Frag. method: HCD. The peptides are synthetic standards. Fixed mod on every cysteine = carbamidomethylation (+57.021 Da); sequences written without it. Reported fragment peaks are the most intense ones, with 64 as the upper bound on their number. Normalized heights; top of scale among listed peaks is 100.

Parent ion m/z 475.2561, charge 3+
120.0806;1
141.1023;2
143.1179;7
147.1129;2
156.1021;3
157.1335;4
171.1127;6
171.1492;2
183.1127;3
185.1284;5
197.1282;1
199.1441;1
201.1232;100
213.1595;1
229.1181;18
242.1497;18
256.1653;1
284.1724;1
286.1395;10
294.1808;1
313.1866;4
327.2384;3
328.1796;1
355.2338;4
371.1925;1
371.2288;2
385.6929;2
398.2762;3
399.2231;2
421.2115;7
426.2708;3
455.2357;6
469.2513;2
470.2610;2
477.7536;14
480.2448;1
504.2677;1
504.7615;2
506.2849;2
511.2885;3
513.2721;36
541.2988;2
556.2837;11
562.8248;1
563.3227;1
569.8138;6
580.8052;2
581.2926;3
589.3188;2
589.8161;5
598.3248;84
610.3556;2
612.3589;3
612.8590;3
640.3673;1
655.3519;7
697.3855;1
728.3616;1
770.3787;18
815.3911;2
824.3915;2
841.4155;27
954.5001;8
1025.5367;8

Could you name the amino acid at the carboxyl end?
The residue is lysine (K).

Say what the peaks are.
y1 +K at 147.1129, y2 +H at 284.1724, y4 +GN at 455.2357, y5 +T at 556.2837, y6 +V at 655.3519, y6(2+) at 328.1796, y7 +D at 770.3787, y7(2+) at 385.6929, y8 +A at 841.4155, y8(2+) at 421.2115, y9 +L at 954.5001, y9(2+) at 477.7536, y10 +A at 1025.5367, y10(2+) at 513.2721, y11(2+) +I at 569.8138, y12(2+) +G at 598.3248, b2 +DI at 229.1181, b3 +G at 286.1395, b4 +I at 399.2231, b5 +A at 470.2610, y8-NH3 at 824.3915, y10-H2O(2+) at 504.2677, y10-NH3(2+) at 504.7615, y12-H2O(2+) at 589.3188, y12-NH3(2+) at 589.8161, a2 at 201.1232, a4 at 371.2288, parent-H2O(3+) at 469.2513, internal IG-CO at 143.1179, internal IA-CO at 157.1335, internal IG at 171.1127, internal IA at 185.1284, internal GIA at 242.1497, internal ALA at 256.1653, internal IGIA at 355.2338, internal ALAD at 371.1925

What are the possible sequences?
DIGIALADVTGNHK 99%

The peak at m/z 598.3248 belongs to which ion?
Peak at m/z 598.3248, assigned y12(2+): the last 12 residues (GIALADVTGNHK), charge 2+.

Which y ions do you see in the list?
y1, y2, y4, y5, y6, y7, y8, y9, y10, y11 and y12.